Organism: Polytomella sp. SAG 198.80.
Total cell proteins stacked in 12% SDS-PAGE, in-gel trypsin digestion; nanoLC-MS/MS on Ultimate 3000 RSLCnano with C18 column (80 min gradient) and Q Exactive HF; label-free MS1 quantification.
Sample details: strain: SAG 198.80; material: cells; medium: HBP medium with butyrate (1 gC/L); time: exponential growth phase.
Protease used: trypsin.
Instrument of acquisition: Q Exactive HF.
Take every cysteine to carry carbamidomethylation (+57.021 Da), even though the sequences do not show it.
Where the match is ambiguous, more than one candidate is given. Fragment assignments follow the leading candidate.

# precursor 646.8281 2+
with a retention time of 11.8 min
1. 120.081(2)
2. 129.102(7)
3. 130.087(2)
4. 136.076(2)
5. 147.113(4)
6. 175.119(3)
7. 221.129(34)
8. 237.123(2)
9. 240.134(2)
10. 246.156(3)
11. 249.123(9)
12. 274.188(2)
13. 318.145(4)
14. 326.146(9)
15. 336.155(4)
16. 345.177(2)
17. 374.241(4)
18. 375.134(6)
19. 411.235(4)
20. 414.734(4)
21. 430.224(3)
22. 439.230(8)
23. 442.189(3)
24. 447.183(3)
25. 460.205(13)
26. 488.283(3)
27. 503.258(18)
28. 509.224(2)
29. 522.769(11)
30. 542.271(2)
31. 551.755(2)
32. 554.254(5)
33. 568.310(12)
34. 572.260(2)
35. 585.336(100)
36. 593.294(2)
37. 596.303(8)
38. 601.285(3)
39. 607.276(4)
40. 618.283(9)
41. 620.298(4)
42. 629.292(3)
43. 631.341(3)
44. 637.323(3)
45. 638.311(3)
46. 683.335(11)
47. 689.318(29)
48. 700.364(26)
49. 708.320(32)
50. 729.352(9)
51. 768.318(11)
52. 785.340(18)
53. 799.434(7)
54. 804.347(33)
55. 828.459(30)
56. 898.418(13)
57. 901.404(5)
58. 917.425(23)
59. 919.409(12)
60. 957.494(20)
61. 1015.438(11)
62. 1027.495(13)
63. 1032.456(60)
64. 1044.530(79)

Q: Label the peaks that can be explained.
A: 120.081 (immonium F); 129.102 (y1-H2O); 130.087 (y1-NH3); 147.113 (y1); 221.129 (a2); 249.123 (b2); 318.145 (b3-H2O); 326.146 (int(PNN)); 336.155 (b3); 345.177 (int(SEK)); 374.241 (y3); 414.734 (y7²⁺); 439.230 (int(PNNI)); 447.183 (b4-H2O); 460.205 (int(SEKD)); 488.283 (y4); 522.769 (y9²⁺); 568.310 (y5-NH3); 585.336 (y5); 593.294 (b5); 596.303 (y10²⁺); 638.311 (prec-NH3²⁺); 683.335 (y6-NH3); 700.364 (y6); 708.320 (b6); 828.459 (y7); 901.404 (b8-H2O); 919.409 (b8); 957.494 (y8); 1015.438 (b9-H2O); 1044.530 (y9)

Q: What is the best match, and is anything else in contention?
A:
1. TFSEKDPNNIK [high, 99%]